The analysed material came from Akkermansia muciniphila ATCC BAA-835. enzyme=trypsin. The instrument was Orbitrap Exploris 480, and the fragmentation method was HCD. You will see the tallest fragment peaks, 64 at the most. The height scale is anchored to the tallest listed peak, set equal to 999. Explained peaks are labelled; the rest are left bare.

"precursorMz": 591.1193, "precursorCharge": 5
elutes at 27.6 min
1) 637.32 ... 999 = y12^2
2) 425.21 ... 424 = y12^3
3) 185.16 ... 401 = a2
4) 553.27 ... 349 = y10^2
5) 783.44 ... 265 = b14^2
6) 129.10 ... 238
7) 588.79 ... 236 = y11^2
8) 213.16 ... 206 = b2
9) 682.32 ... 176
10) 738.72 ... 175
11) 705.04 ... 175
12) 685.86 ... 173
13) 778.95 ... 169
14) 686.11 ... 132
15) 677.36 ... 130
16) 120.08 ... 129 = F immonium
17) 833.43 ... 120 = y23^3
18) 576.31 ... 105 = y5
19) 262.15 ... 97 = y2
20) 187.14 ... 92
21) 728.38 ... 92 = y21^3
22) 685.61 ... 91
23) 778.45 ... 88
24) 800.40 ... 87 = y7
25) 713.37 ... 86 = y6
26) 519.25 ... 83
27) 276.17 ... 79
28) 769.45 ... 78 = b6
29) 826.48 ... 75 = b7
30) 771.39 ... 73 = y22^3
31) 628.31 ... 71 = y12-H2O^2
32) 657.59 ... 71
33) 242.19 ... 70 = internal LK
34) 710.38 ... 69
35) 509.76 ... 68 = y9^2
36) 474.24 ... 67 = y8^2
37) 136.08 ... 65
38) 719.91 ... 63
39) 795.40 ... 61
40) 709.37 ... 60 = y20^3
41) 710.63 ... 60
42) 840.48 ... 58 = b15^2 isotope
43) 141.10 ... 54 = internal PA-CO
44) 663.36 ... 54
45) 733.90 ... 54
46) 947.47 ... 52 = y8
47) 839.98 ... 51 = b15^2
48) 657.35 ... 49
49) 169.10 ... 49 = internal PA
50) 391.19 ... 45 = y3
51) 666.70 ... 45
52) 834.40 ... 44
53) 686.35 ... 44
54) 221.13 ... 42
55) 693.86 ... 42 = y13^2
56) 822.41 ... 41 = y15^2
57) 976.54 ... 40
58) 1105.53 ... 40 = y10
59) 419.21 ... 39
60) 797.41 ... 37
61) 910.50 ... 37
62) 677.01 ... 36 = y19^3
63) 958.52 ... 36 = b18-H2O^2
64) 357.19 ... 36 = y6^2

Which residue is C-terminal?
That is arginine (R).

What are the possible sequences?
  LVLKWEGPGLSKQEIPASAFSHGKESR (99%)

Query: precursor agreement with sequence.
The m/z calculates to 591.1206, so the error is -2.2 ppm.

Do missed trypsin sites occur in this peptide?
3; cleavage was missed after K4, K12 and K24.

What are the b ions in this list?
b2, b6, b7, b14 and b15.

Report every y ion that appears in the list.
y2, y3, y5, y6, y7, y8, y9, y10, y11, y12, y13, y15, y19, y20, y21, y22 and y23.